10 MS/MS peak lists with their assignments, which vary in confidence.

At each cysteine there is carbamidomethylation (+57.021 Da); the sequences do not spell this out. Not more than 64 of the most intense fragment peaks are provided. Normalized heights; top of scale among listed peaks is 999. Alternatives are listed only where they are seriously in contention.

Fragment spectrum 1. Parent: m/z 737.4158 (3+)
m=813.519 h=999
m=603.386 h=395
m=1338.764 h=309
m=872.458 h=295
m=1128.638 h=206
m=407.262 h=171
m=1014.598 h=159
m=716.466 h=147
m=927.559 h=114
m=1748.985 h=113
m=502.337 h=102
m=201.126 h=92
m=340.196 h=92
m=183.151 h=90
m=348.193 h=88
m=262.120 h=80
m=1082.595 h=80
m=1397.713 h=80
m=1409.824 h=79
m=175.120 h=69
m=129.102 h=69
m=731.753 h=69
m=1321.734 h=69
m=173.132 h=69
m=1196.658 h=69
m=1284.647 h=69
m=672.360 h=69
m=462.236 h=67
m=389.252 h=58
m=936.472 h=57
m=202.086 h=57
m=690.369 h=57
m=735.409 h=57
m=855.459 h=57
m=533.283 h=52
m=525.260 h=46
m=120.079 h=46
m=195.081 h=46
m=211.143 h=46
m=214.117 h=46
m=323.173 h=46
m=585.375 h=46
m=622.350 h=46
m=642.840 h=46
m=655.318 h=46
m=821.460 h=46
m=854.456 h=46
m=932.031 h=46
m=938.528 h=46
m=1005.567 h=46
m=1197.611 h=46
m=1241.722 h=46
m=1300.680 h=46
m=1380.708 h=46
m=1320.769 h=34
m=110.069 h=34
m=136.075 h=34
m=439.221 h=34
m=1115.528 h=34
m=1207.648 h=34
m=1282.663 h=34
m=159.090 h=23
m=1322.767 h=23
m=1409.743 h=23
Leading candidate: SIFNPNKAPINSNPITLTIR
Certainty: 99%
Next best: none found
Assigned peaks:
120.079,imm(F)
175.120,y1
183.151,int(PI-CO)
201.126,b2
211.143,int(PI)
262.120,int(FN)
340.196,int(PNK)
348.193,b3
389.252,y3
407.262,y7²⁺
462.236,b4
502.337,y4
533.283,b10-NH3²⁺
585.375,y5-H2O
603.386,y5
655.318,b6-H2O
690.369,b13-H2O²⁺
716.466,y6
731.753,precursor-NH3³⁺
813.519,y7
854.456,b8-H2O
872.458,b8
927.559,y8
932.031,y17²⁺
1005.567,y18²⁺
1014.598,y9
1082.595,b10
1128.638,y10
1196.658,b11
1241.722,y11
1320.769,y12-H2O
1321.734,y12-NH3
1338.764,y12
1380.708,b13-NH3
1397.713,b13
1409.824,y13
1748.985,y16

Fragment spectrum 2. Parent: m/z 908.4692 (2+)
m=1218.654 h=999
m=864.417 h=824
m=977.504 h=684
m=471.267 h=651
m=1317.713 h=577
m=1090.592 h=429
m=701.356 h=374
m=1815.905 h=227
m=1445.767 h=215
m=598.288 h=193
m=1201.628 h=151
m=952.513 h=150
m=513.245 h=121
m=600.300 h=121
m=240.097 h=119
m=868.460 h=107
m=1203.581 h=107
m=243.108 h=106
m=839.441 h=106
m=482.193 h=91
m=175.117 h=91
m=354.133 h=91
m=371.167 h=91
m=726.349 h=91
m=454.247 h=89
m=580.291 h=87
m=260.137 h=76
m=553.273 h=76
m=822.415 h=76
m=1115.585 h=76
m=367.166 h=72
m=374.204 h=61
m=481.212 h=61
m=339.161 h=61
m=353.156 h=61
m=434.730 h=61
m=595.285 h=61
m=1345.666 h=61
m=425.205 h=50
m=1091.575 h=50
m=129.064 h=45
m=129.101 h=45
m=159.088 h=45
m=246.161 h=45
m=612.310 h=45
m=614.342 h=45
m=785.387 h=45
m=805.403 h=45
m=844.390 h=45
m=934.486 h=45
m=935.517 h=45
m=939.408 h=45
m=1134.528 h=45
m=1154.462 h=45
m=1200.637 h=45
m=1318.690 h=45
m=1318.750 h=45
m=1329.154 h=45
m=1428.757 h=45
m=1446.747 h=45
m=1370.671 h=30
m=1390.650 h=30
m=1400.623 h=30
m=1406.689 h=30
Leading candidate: GGQQQVQLLYTEPGAAR
Certainty: 99%
Next best: none found
Assigned peaks:
129.064,int(GA)
175.117,y1
243.108,b3
246.161,y2
353.156,b4-H2O
371.167,b4
454.247,y5-NH3
471.267,y5
481.212,b5-H2O
482.193,b5-NH3
580.291,b6-H2O
598.288,b6
600.300,y6
701.356,y7
726.349,b7
822.415,b8-NH3
839.441,b8
864.417,y8
952.513,b9
977.504,y9
1090.592,y10
1115.585,b10
1200.637,y11-H2O
1201.628,y11-NH3
1218.654,y11
1317.713,y12
1345.666,b12
1428.757,y13-NH3
1445.767,y13

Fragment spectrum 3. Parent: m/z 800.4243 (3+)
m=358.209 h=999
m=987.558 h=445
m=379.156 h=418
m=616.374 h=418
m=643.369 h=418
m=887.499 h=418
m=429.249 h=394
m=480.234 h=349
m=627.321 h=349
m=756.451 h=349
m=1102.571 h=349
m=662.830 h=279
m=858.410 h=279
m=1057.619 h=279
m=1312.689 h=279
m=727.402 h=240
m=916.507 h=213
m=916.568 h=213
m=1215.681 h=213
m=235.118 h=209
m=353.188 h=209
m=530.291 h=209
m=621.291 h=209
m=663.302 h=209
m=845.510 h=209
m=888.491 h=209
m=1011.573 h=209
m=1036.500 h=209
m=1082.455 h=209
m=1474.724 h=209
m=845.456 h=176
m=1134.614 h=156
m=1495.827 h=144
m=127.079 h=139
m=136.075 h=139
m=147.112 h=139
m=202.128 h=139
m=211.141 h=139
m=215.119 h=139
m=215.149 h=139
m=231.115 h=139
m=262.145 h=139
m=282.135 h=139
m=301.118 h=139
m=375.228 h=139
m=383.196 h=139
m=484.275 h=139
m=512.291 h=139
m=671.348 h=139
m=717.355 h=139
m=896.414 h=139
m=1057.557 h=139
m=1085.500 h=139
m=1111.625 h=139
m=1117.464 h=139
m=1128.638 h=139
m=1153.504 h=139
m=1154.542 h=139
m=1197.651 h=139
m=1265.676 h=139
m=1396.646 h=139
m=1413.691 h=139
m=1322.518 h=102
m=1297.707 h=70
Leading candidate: SFGSPPDAVVNVTAAVMILTAPGGK
Certainty: 99%
Next best: none found
Assigned peaks:
147.112,y1
358.209,y4
379.156,b4
429.249,y5
512.291,y6-H2O
530.291,y6
643.369,y7
756.451,y8
858.410,b9
887.499,y9
1057.619,y11
1111.625,y12-NH3
1128.638,y12
1413.691,b15

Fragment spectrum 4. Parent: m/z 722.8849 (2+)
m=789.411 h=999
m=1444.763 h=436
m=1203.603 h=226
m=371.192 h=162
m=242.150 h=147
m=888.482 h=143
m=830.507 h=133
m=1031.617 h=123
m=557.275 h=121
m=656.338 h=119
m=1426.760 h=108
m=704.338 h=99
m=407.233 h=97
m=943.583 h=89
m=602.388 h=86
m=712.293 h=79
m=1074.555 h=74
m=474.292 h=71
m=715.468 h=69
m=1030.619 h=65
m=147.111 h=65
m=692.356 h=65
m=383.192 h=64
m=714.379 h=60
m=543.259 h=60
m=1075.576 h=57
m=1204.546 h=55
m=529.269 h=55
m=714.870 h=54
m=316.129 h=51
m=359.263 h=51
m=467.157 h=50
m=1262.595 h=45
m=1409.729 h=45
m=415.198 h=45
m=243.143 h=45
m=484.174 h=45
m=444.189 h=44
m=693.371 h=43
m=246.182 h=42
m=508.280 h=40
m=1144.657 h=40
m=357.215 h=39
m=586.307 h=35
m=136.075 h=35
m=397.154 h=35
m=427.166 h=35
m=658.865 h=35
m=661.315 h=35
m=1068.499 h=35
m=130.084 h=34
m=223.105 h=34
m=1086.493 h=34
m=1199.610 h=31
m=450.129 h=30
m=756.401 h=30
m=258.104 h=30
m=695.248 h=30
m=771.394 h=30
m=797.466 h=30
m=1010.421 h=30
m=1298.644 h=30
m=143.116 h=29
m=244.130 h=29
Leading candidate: EGNNSLDIKDLVK
Certainty: 99%
Next best: none found
Protein's organism: Sus scrofa
Assigned peaks:
130.084,y1-NH3
147.111,y1
246.182,y2
357.215,int(DIK)
359.263,y3
397.154,b4-H2O
407.233,y7-NH3²⁺
474.292,y4
484.174,b5-H2O
602.388,y5
712.293,b7-H2O
714.379,precursor-NH3²⁺
715.468,y6
830.507,y7
943.583,y8
1030.619,y9
1068.499,b10-H2O
1086.493,b10
1144.657,y10
1199.610,b11
1298.644,b12
1444.763,precursor

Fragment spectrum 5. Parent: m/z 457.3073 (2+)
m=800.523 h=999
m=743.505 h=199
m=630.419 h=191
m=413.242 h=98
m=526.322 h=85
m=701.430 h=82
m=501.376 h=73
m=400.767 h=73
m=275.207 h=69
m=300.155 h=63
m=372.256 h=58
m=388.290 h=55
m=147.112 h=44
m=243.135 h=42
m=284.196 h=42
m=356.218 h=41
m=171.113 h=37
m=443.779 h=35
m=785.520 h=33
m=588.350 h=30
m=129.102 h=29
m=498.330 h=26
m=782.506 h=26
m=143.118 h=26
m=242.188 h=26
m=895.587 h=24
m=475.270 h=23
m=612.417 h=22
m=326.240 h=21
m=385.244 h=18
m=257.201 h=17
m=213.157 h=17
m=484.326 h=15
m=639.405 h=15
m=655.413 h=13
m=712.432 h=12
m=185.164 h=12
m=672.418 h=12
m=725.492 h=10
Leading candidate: IGLEIIKK
Certainty: 99%
Next best: none found
Assigned peaks:
129.102,y1-H2O
143.118,a2
147.112,y1
171.113,b2
242.188,int(IK)
243.135,int(LE)
275.207,y2
284.196,b3
300.155,int(GLE)
356.218,int(LEI)
372.256,y6²⁺
385.244,a4
388.290,y3
400.767,y7²⁺
413.242,b4
498.330,a5
501.376,y4
526.322,b5
612.417,y5-H2O
630.419,y5
639.405,b6
725.492,y6-H2O
743.505,y6
782.506,y7-H2O
800.523,y7

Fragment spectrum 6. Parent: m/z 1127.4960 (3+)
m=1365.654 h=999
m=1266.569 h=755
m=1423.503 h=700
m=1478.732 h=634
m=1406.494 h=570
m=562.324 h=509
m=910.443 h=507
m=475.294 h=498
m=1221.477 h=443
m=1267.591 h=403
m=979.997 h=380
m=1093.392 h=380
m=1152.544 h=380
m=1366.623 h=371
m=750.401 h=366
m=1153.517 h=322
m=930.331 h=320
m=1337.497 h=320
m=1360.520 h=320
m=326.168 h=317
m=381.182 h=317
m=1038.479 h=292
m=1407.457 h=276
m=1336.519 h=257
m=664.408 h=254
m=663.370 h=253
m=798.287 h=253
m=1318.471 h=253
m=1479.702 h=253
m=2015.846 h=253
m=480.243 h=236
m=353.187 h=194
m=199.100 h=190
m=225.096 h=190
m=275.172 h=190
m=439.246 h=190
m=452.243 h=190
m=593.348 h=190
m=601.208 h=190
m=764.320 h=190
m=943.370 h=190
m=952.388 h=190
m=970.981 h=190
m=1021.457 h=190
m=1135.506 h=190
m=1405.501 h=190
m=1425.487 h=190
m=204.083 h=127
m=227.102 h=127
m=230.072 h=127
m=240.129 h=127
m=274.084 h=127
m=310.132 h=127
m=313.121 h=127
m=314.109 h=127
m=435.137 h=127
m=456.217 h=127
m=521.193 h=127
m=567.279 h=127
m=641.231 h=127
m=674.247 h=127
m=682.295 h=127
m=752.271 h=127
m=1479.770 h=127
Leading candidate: SHDGGM(ox)SQNYQDSPGPEVIVNNQCSTSSLQK
Certainty: 99%
Next best: none found
Protein's organism: Sus scrofa
Assigned peaks:
225.096,b2
227.102,int(PE)
275.172,y2
475.294,y4
480.243,int(PGPEV)
562.324,y5
601.208,b6
663.370,y6
750.401,y7
752.271,b14-NH3²⁺
798.287,b8-H2O
910.443,y8
930.331,b9
943.370,b18-NH3²⁺
970.981,y18-NH3²⁺
1021.457,y9-NH3
1038.479,y9
1093.392,b10
1135.506,y10-NH3
1152.544,y10
1221.477,b11
1266.569,y11
1318.471,b12-H2O
1365.654,y12
1405.501,b13-H2O
1406.494,b13-NH3
1423.503,b13
1478.732,y13
2015.846,b19

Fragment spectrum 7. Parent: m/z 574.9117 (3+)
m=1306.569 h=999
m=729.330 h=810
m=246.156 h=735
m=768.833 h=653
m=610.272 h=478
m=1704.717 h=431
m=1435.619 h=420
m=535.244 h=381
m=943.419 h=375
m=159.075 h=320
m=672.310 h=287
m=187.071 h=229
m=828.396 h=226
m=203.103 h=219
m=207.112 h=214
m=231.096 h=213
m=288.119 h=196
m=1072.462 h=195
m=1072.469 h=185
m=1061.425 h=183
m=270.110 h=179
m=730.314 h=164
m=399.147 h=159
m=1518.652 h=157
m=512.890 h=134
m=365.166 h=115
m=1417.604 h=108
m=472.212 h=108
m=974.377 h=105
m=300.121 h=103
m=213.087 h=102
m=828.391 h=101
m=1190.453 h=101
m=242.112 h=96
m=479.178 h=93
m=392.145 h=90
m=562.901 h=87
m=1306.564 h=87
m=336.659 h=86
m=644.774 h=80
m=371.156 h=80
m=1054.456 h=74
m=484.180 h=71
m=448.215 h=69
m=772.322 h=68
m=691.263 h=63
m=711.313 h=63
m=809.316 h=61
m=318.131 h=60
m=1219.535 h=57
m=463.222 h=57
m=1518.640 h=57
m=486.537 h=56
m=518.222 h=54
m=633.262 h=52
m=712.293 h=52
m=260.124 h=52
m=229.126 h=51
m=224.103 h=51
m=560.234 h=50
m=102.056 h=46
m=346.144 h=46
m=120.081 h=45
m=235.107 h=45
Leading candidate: DATESFEDVGHSSDAR
Certainty: 99%
Next best: none found
Assigned peaks:
102.056,imm(E)
120.081,imm(F)
159.075,a2
187.071,b2
203.103,int(TE-CO)
207.112,int(SF-CO)
213.087,int(TE-H2O)
229.126,y2-NH3
231.096,int(TE)
235.107,int(SF)
246.156,y2
260.124,a3
270.110,b3-H2O
288.119,b3
300.121,int(TES-H2O)
318.131,int(TES)
336.659,y6²⁺
365.166,y7²⁺
392.145,int(FED)
399.147,b4-H2O
448.215,y4
472.212,y9²⁺
479.178,int(SFED)
512.890,y14³⁺
518.222,y5-NH3
535.244,y5
610.272,y11²⁺
633.262,b6-H2O
644.774,y12-H2O²⁺
672.310,y6
711.313,y7-H2O
712.293,y7-NH3
729.330,y7
768.833,y14²⁺
828.396,y8
943.419,y9
1054.456,y10-H2O
1072.462,y10
1219.535,y11
1306.564,y12
1417.604,y13-H2O
1435.619,y13
1518.640,y14-H2O

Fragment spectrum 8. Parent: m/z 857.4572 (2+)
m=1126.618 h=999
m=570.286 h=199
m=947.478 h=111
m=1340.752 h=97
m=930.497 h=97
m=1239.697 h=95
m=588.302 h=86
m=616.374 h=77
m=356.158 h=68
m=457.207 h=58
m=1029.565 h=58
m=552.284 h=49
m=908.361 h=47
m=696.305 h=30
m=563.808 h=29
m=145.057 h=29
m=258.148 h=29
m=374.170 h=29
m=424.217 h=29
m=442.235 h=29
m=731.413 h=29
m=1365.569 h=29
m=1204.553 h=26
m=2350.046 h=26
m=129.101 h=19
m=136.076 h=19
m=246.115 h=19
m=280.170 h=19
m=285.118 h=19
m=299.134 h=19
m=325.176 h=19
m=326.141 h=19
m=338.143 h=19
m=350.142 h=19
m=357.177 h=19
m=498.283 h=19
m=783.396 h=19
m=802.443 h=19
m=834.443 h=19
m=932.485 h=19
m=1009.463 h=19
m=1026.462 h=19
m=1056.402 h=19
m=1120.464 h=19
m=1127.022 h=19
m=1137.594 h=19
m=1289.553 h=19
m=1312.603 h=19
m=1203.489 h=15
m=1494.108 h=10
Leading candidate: TGSGATLPVAGADVQTLR
Certainty: 90%
Next best: none found
Assigned peaks:
285.118,b4-H2O
356.158,b5-H2O
374.170,b5
457.207,b6-H2O
563.808,y11²⁺
570.286,b7-H2O
588.302,b7
616.374,y5
731.413,y6
802.443,y7
930.497,y9
1029.565,y10
1126.618,y11
1239.697,y12
1340.752,y13

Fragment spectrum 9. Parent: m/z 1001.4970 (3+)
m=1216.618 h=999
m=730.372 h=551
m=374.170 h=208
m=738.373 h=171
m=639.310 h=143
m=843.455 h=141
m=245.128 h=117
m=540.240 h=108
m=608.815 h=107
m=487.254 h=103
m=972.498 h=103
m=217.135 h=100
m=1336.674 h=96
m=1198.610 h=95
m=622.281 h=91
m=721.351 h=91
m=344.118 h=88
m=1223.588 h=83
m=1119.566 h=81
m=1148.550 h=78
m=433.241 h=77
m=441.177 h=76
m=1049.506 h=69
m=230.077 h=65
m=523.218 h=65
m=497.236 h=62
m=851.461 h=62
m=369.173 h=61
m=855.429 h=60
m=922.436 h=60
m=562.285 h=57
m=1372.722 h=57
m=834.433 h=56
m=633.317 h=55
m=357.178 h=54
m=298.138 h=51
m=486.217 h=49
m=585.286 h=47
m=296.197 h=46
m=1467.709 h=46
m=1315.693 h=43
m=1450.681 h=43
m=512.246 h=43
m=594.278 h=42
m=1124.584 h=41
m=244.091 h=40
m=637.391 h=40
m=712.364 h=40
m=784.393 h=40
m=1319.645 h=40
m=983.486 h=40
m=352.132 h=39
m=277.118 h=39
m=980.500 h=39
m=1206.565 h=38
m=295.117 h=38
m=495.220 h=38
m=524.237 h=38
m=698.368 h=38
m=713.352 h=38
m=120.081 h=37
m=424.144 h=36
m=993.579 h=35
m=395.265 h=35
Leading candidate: DNNPVVVLENELMYGVPFELPAEAQSK
Certainty: 95%
Next best: none found
Protein's organism: Sus scrofa
Assigned peaks:
120.081,imm(F)
217.135,int(PF-CO)
230.077,b2
244.091,int(EN)
245.128,int(PF)
277.118,int(FE)
296.197,int(PVV)
298.138,int(PAE)
344.118,b3
352.132,int(MYG)
357.178,y7-NH3²⁺
374.170,int(PFE)
395.265,int(PVVV)
424.144,b4-NH3
433.241,y4
441.177,b4
486.217,int(LENE)
487.254,int(PFEL)
497.236,int(PAEAQ)
512.246,a5
523.218,b5-NH3
540.240,b5
562.285,y5
608.815,y11²⁺
622.281,b6-NH3
633.317,y6
637.391,int(PVVVLE)
639.310,b6
712.364,y7-H2O
713.352,y7-NH3
721.351,b7-NH3
730.372,y7
738.373,b7
834.433,b8-NH3
843.455,y8
851.461,b8
972.498,y9
980.500,b9
1119.566,y10
1198.610,y11-H2O
1206.565,b11-NH3
1216.618,y11
1223.588,b11
1315.693,y12
1319.645,b12-NH3
1336.674,b12
1372.722,y13
1450.681,b13-NH3
1467.709,b13

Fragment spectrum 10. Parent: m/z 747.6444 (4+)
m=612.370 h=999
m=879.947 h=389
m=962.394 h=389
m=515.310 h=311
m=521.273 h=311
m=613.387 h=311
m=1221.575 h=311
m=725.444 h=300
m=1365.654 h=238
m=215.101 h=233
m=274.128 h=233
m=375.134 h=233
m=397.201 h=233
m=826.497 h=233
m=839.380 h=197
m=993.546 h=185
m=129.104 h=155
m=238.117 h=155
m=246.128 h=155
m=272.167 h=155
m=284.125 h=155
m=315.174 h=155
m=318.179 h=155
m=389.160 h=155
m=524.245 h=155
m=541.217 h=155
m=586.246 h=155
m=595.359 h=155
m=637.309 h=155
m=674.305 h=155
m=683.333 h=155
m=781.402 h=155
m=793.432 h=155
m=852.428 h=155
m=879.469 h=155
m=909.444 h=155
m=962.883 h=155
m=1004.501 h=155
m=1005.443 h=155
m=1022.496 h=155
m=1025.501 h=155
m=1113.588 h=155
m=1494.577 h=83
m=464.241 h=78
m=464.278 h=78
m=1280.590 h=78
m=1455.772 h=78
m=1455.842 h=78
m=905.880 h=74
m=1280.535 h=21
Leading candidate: DVCLPEQADLRWPGASGPVLTLPPGTLK
Certainty: 60%
Next best: none found
Assigned peaks:
215.101,b2
375.134,b3
515.310,y5
541.217,int(PEQAD)
612.370,y6
725.444,y7
826.497,y8
1280.590,b11-NH3

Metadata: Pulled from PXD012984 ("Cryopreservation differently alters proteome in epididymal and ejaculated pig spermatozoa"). Species of origin: Sus scrofa domesticus. Experimental condition: material: spermatozoa. Digestion of the proteins employed trypsin. Data were collected on TripleTOF 5600.